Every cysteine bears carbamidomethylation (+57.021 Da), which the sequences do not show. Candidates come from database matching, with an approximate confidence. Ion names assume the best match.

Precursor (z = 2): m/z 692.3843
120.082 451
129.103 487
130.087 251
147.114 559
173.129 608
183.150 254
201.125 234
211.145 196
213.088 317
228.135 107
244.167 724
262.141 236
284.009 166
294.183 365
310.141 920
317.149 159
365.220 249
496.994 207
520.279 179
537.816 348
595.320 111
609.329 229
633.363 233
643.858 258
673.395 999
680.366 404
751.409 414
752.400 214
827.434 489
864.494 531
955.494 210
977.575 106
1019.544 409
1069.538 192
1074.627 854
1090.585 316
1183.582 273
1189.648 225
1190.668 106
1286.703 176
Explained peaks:
y1 147.114
y2 294.183
y3 365.220
y7 751.409
y8 864.494
y9 977.575
y10 1074.627
y10++ 537.816
y11 1189.648
y12 1286.703
y12++ 643.858
b3 310.141
b5 520.279
b6 633.363
b10 1019.544
b11 1090.585
y1-H2O 129.103
y1-NH3 130.087
int. VT-CO 173.129
int. PI-CO 183.150
int. VT 201.125
int. PI 211.145
int. PD 213.088
Imm-F 120.082
Plausible peptides:
#1 PPDPILGVTEAFK 99%
Precursor error: +6.8 ppm | Precursor neutral mass: 1382.754 Da

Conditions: Sample species: Homo sapiens. Fragmentation was carried out by HCD.